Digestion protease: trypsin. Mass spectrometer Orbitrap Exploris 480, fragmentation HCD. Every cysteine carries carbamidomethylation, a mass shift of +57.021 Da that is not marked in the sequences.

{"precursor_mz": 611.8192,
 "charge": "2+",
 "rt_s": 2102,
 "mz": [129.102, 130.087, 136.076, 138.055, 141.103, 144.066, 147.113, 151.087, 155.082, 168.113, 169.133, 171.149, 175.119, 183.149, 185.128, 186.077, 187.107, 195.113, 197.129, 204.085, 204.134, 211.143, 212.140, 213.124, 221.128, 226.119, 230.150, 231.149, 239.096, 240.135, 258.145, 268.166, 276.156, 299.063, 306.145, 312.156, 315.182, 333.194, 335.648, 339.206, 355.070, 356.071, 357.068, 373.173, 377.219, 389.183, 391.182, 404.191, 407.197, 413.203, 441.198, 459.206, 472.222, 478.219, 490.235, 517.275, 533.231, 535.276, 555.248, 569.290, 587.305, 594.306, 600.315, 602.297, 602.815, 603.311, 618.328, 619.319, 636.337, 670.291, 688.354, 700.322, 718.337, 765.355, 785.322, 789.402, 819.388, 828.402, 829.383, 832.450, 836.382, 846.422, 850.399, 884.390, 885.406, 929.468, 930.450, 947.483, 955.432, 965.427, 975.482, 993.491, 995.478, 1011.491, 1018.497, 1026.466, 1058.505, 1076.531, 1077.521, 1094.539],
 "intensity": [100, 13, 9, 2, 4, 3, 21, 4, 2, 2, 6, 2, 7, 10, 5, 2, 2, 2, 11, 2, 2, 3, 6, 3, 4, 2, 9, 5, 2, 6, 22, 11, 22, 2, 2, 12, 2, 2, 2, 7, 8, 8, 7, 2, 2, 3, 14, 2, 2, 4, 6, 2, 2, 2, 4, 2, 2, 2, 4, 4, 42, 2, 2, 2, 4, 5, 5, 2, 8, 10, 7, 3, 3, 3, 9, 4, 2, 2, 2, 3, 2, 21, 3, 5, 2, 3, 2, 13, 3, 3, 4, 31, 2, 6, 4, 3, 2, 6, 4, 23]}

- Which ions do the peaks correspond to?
  y1-H2O 129.102 | y1-NH3 130.087 | y1 147.113 | PV-CO internal 169.133 | PV internal 197.129 | b2-H2O 212.140 | b2-NH3 213.124 | b2 230.150 | y2-H2O 258.145 | y2 276.156 | TFG internal 306.145 | PVD internal 312.156 | y3-H2O 373.173 | b3 377.219 | y3 391.182 | TPVD internal 413.203 | PVDE internal 441.198 | b5-H2O 517.275 | y5-H2O 569.290 | y5 587.305 | parent-H2O^2+ 602.815 | parent-NH3^2+ 603.311 | b6-H2O 618.328 | b6 636.337 | y6 688.354 | y7 789.402 | b8 832.450 | y8 846.422 | b9-H2O 929.468 | b9-NH3 930.450 | b9 947.483 | y9-H2O 975.482 | y9 993.491 | b10 1076.531 | y10-NH3 1077.521 | y10 1094.539

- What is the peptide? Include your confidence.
  1) KTFGTTPVDEK (confidence 99%)

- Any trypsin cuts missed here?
  The sequence shows 1: after K1.